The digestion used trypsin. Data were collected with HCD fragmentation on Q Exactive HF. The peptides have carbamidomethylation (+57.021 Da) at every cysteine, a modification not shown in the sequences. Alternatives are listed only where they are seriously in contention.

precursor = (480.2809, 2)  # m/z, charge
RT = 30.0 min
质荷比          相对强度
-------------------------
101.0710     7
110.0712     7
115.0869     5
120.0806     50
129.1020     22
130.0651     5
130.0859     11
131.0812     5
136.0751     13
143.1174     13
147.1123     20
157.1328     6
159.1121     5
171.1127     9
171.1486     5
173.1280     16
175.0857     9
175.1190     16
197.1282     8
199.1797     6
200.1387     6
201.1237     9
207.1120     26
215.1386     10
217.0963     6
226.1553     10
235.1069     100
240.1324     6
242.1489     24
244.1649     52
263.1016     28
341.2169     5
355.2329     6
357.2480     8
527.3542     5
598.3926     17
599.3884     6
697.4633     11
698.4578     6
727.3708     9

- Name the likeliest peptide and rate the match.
  DFVAAVLPK (near certain, 99%)

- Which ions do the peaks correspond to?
  235.1069 a2, 244.1649 y2, 120.0806 imm. F, 263.1016 b2, 242.1489 internal VAA, 129.1020 y1-H2O, 147.1123 y1, 598.3926 y6, 143.1174 internal VA-CO, 130.0859 y1-NH3, 697.4633 y7, 226.1553 y2-H2O, 171.1127 internal VA, 357.2480 y3, 355.2329 internal AAVL, 341.2169 internal VAAV, 527.3542 y5

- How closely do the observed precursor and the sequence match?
  Calc. m/z 480.2817, error -1.6 ppm.

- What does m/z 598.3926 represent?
  The peak at m/z 598.3926 is the ion y6, which here means the last 6 residues (AAVLPK), charge 1+.

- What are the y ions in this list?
  y1, y2, y3, y5, y6 and y7.

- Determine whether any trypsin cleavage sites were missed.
  None present.